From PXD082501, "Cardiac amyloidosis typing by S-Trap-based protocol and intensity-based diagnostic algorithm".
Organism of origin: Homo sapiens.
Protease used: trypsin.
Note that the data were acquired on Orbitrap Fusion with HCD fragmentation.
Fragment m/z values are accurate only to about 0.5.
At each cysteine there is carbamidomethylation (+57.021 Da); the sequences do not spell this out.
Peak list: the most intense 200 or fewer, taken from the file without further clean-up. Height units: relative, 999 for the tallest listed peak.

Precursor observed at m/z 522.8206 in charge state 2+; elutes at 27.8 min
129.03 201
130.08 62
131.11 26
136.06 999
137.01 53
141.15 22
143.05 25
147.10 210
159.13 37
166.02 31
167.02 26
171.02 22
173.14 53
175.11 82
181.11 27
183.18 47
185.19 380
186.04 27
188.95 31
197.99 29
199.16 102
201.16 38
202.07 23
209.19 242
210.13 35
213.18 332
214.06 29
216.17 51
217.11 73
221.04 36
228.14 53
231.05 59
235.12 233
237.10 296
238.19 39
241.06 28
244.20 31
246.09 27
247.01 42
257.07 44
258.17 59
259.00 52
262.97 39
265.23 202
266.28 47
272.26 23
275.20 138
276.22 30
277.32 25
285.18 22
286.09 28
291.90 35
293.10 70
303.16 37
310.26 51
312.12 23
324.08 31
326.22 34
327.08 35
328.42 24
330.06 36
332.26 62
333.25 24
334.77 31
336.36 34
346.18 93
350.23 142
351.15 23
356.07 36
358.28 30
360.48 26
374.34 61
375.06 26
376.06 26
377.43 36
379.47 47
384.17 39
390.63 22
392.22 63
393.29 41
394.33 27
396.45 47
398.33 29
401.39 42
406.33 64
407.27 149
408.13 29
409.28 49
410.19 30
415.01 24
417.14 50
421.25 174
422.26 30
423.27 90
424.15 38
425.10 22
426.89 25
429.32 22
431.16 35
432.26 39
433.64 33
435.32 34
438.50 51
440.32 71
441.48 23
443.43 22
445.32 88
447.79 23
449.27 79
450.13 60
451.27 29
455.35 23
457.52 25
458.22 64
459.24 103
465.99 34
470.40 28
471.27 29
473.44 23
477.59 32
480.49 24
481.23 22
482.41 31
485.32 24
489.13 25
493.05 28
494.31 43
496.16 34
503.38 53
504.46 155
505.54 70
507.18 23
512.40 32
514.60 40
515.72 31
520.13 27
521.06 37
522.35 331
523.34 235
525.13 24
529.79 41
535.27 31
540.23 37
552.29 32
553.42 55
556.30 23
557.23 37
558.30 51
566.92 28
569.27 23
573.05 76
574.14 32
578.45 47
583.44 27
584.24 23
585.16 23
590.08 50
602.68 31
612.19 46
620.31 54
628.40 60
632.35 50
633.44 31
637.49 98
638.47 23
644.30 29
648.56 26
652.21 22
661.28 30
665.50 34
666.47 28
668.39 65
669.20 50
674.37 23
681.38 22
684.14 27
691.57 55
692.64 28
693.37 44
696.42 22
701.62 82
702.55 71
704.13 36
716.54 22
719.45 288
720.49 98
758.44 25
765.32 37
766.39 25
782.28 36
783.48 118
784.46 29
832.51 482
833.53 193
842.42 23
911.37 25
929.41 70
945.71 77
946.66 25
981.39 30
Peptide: VLISEEVKK
Confidence: near certain
Formula: C47H85N11O15; Theoretical neutral mass: 1043.6227 Da; Error: +3.8 ppm; Share of listed intensity explained: 20%; Protein: Titin (TTN, Q8WZ42); Organism: Homo sapiens; Measured neutral mass: 1043.627 Da
Fragment annotation: y1 147.10; y2 275.20; y3 374.34; y4 503.38; y5 632.35; y6 719.45; y7 832.51; b2 213.18; b3 326.22; y1-H2O 129.03; a2 185.19; y6 M+1 720.49; y7 M+1 833.53